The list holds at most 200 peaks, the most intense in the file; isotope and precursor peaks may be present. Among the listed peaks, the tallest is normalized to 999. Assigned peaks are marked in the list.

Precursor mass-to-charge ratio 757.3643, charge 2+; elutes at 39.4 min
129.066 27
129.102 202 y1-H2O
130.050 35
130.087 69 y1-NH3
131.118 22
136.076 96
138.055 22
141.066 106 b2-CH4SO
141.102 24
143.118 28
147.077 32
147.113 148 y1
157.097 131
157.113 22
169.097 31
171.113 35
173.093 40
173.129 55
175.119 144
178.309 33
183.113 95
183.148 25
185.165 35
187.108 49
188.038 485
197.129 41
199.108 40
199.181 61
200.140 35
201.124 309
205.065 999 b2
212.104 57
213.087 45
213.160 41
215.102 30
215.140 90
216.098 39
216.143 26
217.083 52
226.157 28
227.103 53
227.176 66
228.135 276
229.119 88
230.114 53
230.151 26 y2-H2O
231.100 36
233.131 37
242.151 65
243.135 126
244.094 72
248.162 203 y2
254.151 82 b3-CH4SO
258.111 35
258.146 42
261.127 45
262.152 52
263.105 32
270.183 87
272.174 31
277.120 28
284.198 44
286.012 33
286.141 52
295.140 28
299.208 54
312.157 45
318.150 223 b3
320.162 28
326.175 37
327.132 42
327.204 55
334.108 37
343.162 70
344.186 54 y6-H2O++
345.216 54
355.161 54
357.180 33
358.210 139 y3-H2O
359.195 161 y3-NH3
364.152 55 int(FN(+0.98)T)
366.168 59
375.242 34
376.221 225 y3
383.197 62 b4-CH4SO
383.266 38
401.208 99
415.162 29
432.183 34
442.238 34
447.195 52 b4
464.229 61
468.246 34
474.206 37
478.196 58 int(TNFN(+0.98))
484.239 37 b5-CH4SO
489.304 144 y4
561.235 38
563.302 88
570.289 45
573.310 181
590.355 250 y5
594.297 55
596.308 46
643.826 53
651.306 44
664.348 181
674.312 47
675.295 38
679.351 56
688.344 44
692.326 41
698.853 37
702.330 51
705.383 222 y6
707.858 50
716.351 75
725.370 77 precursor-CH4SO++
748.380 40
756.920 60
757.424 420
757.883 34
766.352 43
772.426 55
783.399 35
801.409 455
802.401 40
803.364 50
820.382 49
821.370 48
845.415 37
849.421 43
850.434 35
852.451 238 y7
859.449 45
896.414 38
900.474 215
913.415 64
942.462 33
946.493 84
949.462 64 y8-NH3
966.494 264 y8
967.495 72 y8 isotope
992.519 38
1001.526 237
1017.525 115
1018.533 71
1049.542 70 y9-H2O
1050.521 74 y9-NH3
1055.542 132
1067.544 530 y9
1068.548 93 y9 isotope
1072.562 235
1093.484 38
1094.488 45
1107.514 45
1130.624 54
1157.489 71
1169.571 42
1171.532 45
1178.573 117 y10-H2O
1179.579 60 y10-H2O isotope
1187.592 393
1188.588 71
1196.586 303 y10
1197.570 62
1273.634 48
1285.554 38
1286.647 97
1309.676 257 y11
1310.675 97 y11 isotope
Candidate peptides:
1. GM(+15.99)LETNFN(+0.98)TLQTK 99%
Modified residues: oxidation on M2 and deamidation on N8
Chemical formula: C64H104N16O24S
Monoisotopic mass: 1512.7130 Da
Explained intensity: 38%
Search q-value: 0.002
Stretches of unproven order: G1-M2

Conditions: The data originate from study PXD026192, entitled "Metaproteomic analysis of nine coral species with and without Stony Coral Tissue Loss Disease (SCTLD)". The sample: organism: Pseudodiploria clivosa; material: coral nubbin (tissue with skeleton). Proteolysis was carried out with trypsin. Which instrument? Orbitrap Fusion Lumos.